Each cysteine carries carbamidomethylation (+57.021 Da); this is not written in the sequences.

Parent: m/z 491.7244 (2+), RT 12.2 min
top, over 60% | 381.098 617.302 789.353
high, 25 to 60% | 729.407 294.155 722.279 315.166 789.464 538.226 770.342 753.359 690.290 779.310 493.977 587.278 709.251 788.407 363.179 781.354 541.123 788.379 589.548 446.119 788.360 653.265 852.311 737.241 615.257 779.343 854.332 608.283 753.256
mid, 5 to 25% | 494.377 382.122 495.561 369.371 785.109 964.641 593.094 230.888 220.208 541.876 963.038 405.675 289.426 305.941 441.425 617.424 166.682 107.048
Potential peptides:
1) GHVIY[Phospho]EGK (prob. 90%)
Modified residues: phosphorylation on Y5
Chemical formula: C41H64N11O15P
Calculated mass: 981.4321 Da
Matched intensity: 15%
Measured neutral mass: 981.434 Da
Order not shown by the fragments: G1-H2, I4-E6, G7-K8
Explained peaks:
788.36 → y6
294.16 → b3
779.31 → b6
315.17 → y3-H2O
770.34 → y6-H2O

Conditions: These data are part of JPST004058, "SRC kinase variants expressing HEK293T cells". The sample originates from Homo sapiens. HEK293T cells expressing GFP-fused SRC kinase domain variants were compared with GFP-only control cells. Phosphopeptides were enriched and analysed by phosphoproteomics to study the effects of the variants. Sample details: strain: HEK293T; material: cell lysate; extract: TiO2 phosphopeptide enrichment. The protein sample was treated with trypsin for digestion.